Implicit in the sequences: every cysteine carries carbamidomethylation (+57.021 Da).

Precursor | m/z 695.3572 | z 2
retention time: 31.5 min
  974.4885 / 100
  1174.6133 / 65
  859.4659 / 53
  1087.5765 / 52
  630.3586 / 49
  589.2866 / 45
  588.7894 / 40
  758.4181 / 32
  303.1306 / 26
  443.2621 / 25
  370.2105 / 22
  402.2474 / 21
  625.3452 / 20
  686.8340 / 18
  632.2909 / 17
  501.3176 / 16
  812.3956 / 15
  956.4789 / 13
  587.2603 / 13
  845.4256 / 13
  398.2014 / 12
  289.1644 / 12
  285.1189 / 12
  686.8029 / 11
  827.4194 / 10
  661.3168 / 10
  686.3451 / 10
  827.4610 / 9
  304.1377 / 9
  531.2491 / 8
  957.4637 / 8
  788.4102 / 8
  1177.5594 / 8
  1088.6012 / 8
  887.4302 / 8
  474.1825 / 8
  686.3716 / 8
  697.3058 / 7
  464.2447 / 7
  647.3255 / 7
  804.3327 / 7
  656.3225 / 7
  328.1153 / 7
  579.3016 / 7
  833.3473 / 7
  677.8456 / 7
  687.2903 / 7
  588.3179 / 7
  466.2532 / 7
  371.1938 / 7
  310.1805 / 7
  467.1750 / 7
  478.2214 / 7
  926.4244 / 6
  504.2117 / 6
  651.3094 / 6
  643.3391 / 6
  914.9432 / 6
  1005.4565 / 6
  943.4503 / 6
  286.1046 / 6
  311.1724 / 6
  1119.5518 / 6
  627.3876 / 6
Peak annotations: 974.49 (y8+), 1174.61 (y10+), 859.47 (y7+), 1087.58 (y9+), 630.36 (y5+), 758.42 (y6+), 303.13 (b3+), 402.25 (y3+), 632.29 (b6+), 501.32 (y4+), 956.48 (y8-H2O+), 398.20 (b4-H2O+), 289.16 (y2+), 285.12 (b3-H2O+), 686.35 (precursor-H2O++), 957.46 (y8-NH3+), 474.18 (int DTQE), 286.10 (b3-NH3+)
Proposed peptide: SQSIDTQEVINR (very strong, 99%)
Chemical formula: C56H96N18O23
Explained intensity: 51%
Cleavages seen: 9 of 11
Stretches of unproven order: S1-Q2, N11-R12

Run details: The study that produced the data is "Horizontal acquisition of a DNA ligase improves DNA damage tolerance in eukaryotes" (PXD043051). Derived from Adineta vaga. Soluble protein extraction by Dounce lysis, dialysis, FASP tryptic digestion, nanoUHPLC (C18 25 cm) on timsTOF Pro (Bruker) nanoLC-MS/MS. Sample conditions: material: whole animal soluble protein extract. Enzyme used for proteolysis: trypsin. Mass spectrometer used: timsTOF Pro.